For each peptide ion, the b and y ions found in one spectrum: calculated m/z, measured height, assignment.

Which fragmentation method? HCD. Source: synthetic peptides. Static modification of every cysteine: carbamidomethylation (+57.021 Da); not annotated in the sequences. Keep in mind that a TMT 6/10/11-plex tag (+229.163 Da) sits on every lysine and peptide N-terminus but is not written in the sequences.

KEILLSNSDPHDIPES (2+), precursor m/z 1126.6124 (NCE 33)
(332.15,7) = y3;
(445.23,2) = y4;
(587.43,5) = b1;
(716.47,5) = b2;
(729.93,36) = b9²⁺;
(778.46,4) = b10²⁺;
(794.37,14) = y7;
(829.55,5) = b3;
(846.99,6) = b11²⁺;
(904.50,100) = b12²⁺;
(942.64,7) = b4;
(961.04,27) = b13²⁺;
(1009.57,1) = b14²⁺;
(1055.72,6) = b5;
(1074.09,2) = b15²⁺;
(1142.75,2) = b6;
(1256.80,3) = b7;
(1343.83,3) = b8;
(1458.86,33) = b9

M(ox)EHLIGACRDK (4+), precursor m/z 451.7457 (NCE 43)
(322.16,32) = b3²⁺;
(324.21,4) = y3²⁺;
(376.28,40) = y1;
(377.21,13) = b1;
(378.70,5) = b4²⁺;
(404.22,4) = y4²⁺;
(433.58,3) = y9³⁺;
(435.24,1) = b5²⁺;
(439.74,6) = y5²⁺;
(463.75,2) = b6²⁺;
(468.25,99) = y6²⁺;
(491.30,30) = y2;
(506.25,26) = b2;
(524.79,100) = y7²⁺;
(581.33,34) = y8²⁺;
(643.31,17) = b3;
(649.86,2) = y9²⁺;
(756.39,1) = b4;
(935.49,3) = y6

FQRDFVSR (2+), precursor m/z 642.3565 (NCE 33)
(175.12,58) = y1;
(262.15,9) = y2;
(377.24,8) = b1;
(388.72,12) = b4²⁺;
(462.25,4) = b5²⁺;
(505.30,5) = b2;
(508.29,100) = y4;
(511.78,8) = b6²⁺;
(555.30,13) = b7²⁺;
(623.31,22) = y5;
(661.40,10) = b3;
(776.43,67) = b4;
(907.47,6) = y7;
(1022.56,6) = b6;
(1109.59,16) = b7

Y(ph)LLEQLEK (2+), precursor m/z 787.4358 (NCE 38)
(376.28,100) = y1;
(473.20,93) = b1;
(505.32,61) = y2;
(586.28,58) = b2;
(618.40,46) = y3;
(699.37,53) = b3;
(746.46,45) = y4;
(828.41,61) = b4;
(875.50,44) = y5;
(956.47,47) = b5;
(988.59,30) = y6;
(1069.55,26) = b6;
(1101.67,26) = y7;
(1198.60,26) = b7

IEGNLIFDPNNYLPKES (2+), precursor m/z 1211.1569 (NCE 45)
(343.25,50) = b1;
(472.30,41) = b2;
(529.32,25) = b3;
(592.35,11) = y3;
(643.36,100) = b4;
(689.40,54) = y4;
(756.45,46) = b5;
(802.49,5) = y5;
(869.53,16) = b6;
(1016.60,4) = b7;
(1131.62,13) = b8

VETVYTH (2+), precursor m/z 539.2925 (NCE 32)
(156.08,100) = y1;
(257.12,33) = y2;
(329.24,3) = b1;
(420.19,10) = y3;
(458.28,10) = b2;
(559.33,20) = b3;
(658.40,53) = b4;
(821.46,50) = b5;
(922.51,39) = b6

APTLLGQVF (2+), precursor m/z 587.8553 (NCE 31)
(166.09,7) = y1;
(265.15,11) = y2;
(301.21,5) = b1;
(499.31,9) = b3;
(612.39,100) = b4;
(725.48,38) = b5;
(782.50,24) = b6;
(910.56,60) = b7;
(1009.62,2) = b8